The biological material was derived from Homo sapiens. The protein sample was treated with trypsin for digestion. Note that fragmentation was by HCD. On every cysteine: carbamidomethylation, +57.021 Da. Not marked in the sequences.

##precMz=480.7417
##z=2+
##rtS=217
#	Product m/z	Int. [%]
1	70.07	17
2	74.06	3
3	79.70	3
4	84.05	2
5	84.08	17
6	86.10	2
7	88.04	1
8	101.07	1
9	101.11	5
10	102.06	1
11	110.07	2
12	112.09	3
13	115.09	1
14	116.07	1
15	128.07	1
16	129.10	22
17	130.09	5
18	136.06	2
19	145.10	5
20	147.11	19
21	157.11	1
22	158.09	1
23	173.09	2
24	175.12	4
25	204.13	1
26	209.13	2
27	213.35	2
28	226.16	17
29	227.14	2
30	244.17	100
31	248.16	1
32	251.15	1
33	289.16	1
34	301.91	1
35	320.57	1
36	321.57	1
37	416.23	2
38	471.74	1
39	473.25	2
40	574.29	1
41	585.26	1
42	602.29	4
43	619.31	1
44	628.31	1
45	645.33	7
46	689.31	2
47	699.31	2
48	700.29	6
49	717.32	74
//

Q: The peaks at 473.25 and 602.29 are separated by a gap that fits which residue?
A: The observed gap, 129.04, agrees with the residue mass of glutamate (E), 129.04.

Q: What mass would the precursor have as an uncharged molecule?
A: By the relation M = (m/z − 1.00728) × 2, M is 959.469 Da.

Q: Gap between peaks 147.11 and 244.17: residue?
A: The difference is 97.06, which corresponds to proline (P), residue mass 97.05.

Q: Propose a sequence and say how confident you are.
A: RTSQEDPK
Estimated probability: 95%

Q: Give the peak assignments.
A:
| m/z | ion |
|---|---|
| 70.07 | imm. P |
| 74.06 | imm. T |
| 84.05 | imm. E-H2O |
| 84.08 | imm. K-NH3 |
| 88.04 | imm. D |
| 101.07 | imm. Q |
| 101.11 | imm. K |
| 102.06 | imm. E |
| 112.09 | imm. R-NH3 |
| 129.10 | y1-H2O+ |
| 130.09 | y1-NH3+ |
| 147.11 | y1+ |
| 226.16 | y2-H2O+ |
| 227.14 | y2-NH3+ |
| 244.17 | y2+ |
| 471.74 | parent-H2O++ |
| 473.25 | b4+ |
| 585.26 | b5-NH3+ |
| 602.29 | b5+ |
| 699.31 | b6-H2O+ |
| 700.29 | b6-NH3+ |
| 717.32 | b6+ |